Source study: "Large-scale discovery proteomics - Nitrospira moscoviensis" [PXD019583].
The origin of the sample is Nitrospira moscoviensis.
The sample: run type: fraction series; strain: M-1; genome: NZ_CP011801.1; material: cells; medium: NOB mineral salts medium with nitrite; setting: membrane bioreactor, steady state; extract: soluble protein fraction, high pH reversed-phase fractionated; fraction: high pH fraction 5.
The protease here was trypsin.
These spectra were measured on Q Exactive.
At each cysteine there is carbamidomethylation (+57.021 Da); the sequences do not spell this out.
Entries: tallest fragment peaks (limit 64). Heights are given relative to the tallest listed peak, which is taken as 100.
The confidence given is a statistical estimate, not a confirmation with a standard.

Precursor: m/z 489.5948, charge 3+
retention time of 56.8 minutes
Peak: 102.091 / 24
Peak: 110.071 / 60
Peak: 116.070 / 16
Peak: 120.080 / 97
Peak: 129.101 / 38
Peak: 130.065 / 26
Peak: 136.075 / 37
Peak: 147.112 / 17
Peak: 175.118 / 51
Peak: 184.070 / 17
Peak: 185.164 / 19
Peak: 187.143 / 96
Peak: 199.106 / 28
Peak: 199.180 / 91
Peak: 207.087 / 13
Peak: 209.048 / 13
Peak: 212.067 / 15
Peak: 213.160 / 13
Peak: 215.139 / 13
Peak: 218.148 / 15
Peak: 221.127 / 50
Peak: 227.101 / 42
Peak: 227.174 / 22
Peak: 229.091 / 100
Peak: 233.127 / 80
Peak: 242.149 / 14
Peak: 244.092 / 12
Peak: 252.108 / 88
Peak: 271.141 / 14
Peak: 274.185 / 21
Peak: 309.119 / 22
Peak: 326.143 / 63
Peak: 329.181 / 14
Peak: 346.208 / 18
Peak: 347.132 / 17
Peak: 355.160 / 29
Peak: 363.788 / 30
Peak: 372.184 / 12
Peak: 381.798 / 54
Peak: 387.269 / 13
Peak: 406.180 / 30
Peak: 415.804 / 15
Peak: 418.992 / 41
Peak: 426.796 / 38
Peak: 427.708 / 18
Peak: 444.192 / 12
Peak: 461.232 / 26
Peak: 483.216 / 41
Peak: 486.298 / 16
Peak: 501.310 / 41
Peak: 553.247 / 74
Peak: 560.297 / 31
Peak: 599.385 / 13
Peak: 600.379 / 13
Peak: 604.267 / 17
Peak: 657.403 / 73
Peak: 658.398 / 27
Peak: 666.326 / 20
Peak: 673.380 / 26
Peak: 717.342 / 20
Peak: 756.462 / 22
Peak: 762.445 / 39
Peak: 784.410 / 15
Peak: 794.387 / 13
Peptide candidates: {"HNPGFLQLVDQAK": "99%"}
Mods: none
Explained intensity: 28%
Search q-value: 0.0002
From protein: Rhodanese-like protein (NITMOv2_1688, A0A0K2GAY3)
Location: 3-15
Species: Nitrospira moscoviensis
Order not shown by the fragments: H1-N2, P3-G4
Peak identities: immonium H 110.071; immonium F 120.080; y1-18 129.101; y1 147.112; y2 218.148; b2 252.108; y3-17 329.181; y3 346.208; b4 406.180; y4 461.232; b5 553.247; y5 560.297; b6 666.326; y6 673.380; y7-17 784.410; b7 794.387
Probable co-eluting peptide: LIPEQQVGVNIVR, charge 3, m/z 488.95; its peaks: y1 175.118; b2 227.174; y2 274.185; y3 387.269; y4 501.310; y5 600.379; y6 657.403; y7 756.462